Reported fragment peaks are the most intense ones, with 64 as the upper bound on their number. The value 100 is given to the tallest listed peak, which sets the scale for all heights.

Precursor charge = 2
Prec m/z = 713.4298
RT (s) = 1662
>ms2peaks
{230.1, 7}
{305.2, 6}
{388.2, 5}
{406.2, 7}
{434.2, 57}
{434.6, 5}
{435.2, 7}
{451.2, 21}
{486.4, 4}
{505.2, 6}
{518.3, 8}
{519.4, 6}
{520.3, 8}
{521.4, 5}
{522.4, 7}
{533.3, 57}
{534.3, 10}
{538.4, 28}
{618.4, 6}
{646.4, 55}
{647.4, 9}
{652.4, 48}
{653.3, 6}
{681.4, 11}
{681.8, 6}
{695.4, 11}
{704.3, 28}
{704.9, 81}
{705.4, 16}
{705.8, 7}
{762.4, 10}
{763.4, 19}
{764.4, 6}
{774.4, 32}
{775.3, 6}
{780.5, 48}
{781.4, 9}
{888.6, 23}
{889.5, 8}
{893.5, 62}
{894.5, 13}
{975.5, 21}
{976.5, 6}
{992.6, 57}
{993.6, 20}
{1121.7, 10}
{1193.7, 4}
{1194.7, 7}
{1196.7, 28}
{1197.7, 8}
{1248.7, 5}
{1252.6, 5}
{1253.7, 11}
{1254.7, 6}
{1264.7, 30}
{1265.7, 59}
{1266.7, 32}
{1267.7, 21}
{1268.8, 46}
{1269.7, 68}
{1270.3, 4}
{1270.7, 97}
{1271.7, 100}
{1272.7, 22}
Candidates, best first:
#1 (+304.21)-EVIQNSK(+304.21) (confidence 0.99)
Precursor mass error: -2.4 ppm; Backbone bonds with an ion: 6 of 6; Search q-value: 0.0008; Species: Homo sapiens; Measured neutral mass: 1424.845 Da; Stretches of unproven order: none
Fragment annotation: 893.5 = y5+, 434.2 = b1+, 533.3 = b2+, 992.6 = y6+, 646.4 = b3+, 652.4 = y3+, 780.5 = y4+, 774.4 = b4+, 538.4 = y2+, 704.3 = prec-H2O++, 888.6 = b5+, 451.2 = y1+, 975.5 = b6+, 993.6 = y6+ isotope, 763.4 = y4-NH3+, 894.5 = y5+ isotope, 534.3 = b2+ isotope, 762.4 = y4-H2O+, 781.4 = y4+ isotope, 647.4 = b3+ isotope, 889.5 = b5+ isotope, 520.3 = y2-H2O+, 406.2 = a1+, 775.3 = b4+ isotope, 618.4 = a3+, 976.5 = b6+ isotope, 505.2 = a2+, 653.3 = y3+ isotope, 764.4 = y4-NH3+ isotope

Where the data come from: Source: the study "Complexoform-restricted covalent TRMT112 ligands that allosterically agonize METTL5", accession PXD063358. Source species: Homo sapiens. Recorded for this sample: strain: Ramos; material: cells; extract: streptavidin enrichment of probe-labelled proteins (protein-directed ABPP); method: TMT multiplex, MS3, Orbitrap; multiplexed conditions: DMSO or competitors FWG-1A, FWG-1B, FWG-2A, FWG-2B (50 µM, 3 h) followed by alkyne probes FWG-3A, FWG-3B, FWG-4A, FWG-4B (10 µM, 1 h); fraction: 06. Proteolysis: trypsin. The fragments were produced by CID. Fragments were measured at unit resolution, so match them within 0.5 m/z.